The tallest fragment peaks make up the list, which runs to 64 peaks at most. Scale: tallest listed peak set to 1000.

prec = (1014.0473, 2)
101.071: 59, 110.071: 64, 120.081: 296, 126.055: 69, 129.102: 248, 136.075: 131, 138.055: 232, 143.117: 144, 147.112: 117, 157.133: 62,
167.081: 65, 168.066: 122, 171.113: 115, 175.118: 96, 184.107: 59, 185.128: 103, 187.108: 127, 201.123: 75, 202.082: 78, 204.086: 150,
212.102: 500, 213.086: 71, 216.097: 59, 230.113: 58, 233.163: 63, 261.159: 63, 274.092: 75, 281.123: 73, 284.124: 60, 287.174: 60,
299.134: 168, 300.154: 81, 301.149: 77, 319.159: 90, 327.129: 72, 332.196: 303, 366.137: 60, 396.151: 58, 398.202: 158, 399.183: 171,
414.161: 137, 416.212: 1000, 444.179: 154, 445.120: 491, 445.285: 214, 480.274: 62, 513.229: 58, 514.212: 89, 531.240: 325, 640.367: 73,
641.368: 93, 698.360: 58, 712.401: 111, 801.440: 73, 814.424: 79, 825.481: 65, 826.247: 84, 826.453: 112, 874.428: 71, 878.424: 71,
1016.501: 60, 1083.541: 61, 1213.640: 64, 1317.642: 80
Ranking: {"AIFILNEANNLGLLDPNSV": "90%"}
PTMs: none
Formula: C91H147N23O29
Backbone bonds with an ion: 8 of 18
Source protein: Inter-alpha-trypsin inhibitor heavy chain H2 (ITIH2, P19823)
Position in protein: 395-413
Observed mass: 2026.080 Da
Cleavage: one end was not made by the enzyme
Peak labels: 319.16 y3; 416.21 y4; 531.24 y5; 814.42 y8; 185.13 b2; 332.20 b3; 445.29 b4; 801.44 b7; 1213.64 b11; 187.11 y2-H2O; 301.15 y3-H2O; 398.20 y4-H2O; 399.18 y4-NH3; 513.23 y5-H2O; 514.21 y5-NH3; 1083.54 b10-NH3; 157.13 a2; 281.12 PNS-H2O internal; 299.13 PNS internal; 327.13 DPN internal; 414.16 DPNS internal; 120.08 imm(F)

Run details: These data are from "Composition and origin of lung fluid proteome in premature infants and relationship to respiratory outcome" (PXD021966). Source species: Homo sapiens. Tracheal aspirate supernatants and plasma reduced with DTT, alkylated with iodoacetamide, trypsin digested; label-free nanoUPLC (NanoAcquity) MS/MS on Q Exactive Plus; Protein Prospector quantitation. Sample details: material: blood plasma; clinical group: intubated premature infant with lung injury. Digest: trypsin. The method of fragmentation was HCD.